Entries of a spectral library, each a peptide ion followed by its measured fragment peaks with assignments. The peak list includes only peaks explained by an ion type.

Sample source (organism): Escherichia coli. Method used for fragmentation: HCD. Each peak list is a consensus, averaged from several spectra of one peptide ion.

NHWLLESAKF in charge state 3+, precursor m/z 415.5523
86.098 100 L/I immonium
87.056 5 a1
102.056 14 E immonium
110.072 6 H immonium
120.082 18 F immonium
159.092 4 W immonium
166.087 4 y1
235.084 4 b2-NH3
252.110 25 b2
294.183 13 y2
365.221 4 y3
438.191 31 b3
452.254 9 y4
551.275 25 b4
563.285 7 y5-H2O
581.295 7 y5
Match confidence: confident

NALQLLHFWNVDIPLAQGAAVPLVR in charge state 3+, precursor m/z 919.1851
214.120 5 internal NV
271.178 3 a3
274.189 3 y2
282.183 25 internal PLA
299.173 15 b3
324.231 4 internal IPL
329.147 8 internal NVD
410.245 19 internal PLAQ
427.231 6 b4
467.302 7 y4-NH3
484.328 57 y4
523.288 3 b5-NH3
540.318 7 b5
583.398 19 y5
596.368 33 y12^2
619.332 10 b10^2
653.406 7 b6
654.434 29 y6
668.866 5 b11^2
717.869 5 b12-NH3^2
725.472 21 y7
762.469 3 a7
782.493 85 y8
790.463 15 b7
893.528 8 y9-NH3
909.539 3 a8
910.552 57 y9
937.532 21 b8
964.563 4 y10-NH3
981.591 50 y10
1094.677 14 y11
1123.612 19 b9
1174.709 5 y12-NH3
1191.729 100 y12
1237.656 14 b10
1304.823 3 y13
1336.726 13 b11
1419.841 5 y14
1434.732 6 b12-NH3
1451.754 57 b12
1536.844 8 a13
1564.840 51 b13
Match confidence: confident